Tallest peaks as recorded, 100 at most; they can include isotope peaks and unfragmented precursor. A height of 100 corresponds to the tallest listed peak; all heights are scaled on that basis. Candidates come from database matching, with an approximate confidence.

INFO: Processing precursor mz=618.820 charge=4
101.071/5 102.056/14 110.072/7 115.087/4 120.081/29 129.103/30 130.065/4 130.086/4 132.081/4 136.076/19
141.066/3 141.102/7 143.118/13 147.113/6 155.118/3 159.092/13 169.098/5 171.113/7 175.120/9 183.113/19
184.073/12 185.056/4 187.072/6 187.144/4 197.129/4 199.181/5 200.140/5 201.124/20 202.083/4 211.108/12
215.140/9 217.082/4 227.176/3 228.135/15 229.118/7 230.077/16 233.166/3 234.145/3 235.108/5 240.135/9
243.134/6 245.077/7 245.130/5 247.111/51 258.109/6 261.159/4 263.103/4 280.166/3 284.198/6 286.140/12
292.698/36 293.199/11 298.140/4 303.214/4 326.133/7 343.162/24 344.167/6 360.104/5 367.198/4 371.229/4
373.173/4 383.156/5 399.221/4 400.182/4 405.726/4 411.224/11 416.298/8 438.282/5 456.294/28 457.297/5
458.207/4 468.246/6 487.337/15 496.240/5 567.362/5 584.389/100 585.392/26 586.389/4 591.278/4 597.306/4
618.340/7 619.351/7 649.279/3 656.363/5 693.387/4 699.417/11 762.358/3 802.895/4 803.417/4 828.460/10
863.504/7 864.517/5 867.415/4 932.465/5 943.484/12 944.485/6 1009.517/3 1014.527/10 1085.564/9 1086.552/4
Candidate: LNDLGLIEKDFEAADEDPALRK
Certainty: 99%
Runners-up: none
Molecular formula: C108H174N28O38
Theoretical neutral mass: 2471.2544 Da
Cleavages seen: 14 of 21
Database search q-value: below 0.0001
Species: Neurospora crassa
Marked peaks:
mz,ion
102.056,immonium E
120.081,immonium F
129.103,y1-H2O
130.086,y1-NH3
147.113,y1
200.140,a2
211.108,b2-NH3
228.135,b2
258.109,AAD internal
284.198,LGL internal
286.140,DLG internal
292.698,y5^2
293.199,y5^2 iso1
303.214,y2
326.133,b3-NH3
343.162,b3
344.167,b3 iso1
360.104,DED internal
371.229,IEK internal
373.173,EKD internal
399.221,DLGL internal
400.182,NDLG internal
405.726,y7-H2O^2
416.298,y3
438.282,PALR internal
487.337,y4
496.240,b5-NH3
567.362,y5-NH3
584.389,y5
585.392,y5 iso1
699.417,y6
802.895,y14^2
828.460,y7
867.415,y15^2
943.484,y8
944.485,y8 iso1
1014.527,y9
1085.564,y10

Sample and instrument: Sample origin: Neurospora crassa. Recorded for this sample: strain: FGSC 2489; genotype: wild type; medium: Vogel's salts, pre-grown on 2% sucrose; treatment: D-galacturonic acid + L-rhamnose; dose: 1 mM each; time: 2 minute. Enzyme: trypsin. Data acquired on Q Exactive.